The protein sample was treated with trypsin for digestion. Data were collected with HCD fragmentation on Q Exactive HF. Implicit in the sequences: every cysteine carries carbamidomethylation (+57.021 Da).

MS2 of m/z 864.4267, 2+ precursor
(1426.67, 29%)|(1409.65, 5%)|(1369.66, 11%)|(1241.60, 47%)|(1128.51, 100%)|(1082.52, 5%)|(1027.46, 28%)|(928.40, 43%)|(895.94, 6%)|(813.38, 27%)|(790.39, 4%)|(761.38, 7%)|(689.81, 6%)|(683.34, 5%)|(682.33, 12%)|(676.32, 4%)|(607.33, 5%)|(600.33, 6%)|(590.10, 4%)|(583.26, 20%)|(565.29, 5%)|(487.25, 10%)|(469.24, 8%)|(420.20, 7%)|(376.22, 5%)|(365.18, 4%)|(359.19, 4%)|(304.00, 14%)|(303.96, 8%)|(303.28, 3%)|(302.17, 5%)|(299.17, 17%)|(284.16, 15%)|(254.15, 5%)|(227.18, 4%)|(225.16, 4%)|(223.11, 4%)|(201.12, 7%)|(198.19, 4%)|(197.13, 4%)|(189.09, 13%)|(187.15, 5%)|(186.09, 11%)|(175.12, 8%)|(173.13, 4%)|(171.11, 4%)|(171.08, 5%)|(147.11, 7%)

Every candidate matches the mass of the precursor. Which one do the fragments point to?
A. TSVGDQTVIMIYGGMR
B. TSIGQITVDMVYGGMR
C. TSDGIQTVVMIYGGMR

B - TSIGQITVDMVYGGMR. Series b and y, matched ions: 4 for A, 16 for B and 4 for C.

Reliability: 99%
Annotated peaks:
y10: 1128.51
y11: 1241.60
y8: 928.40
y13: 1426.67
y9: 1027.46
y7: 813.38
y5: 583.26
internal IGQ: 299.17
b3-H2O: 284.16
b2: 189.09
y6: 682.33
y12: 1369.66
internal GQ: 186.09
b5: 487.25
b5-H2O: 469.24
y1: 175.12
y4: 420.20
y14-H2O^2: 761.38
internal SI: 201.12
b6: 600.33
y13-NH3: 1409.65
b2-H2O: 171.08
b3: 302.17
internal SI-CO: 173.13
b4: 359.19
y12-H2O^2: 676.32
internal IG: 171.11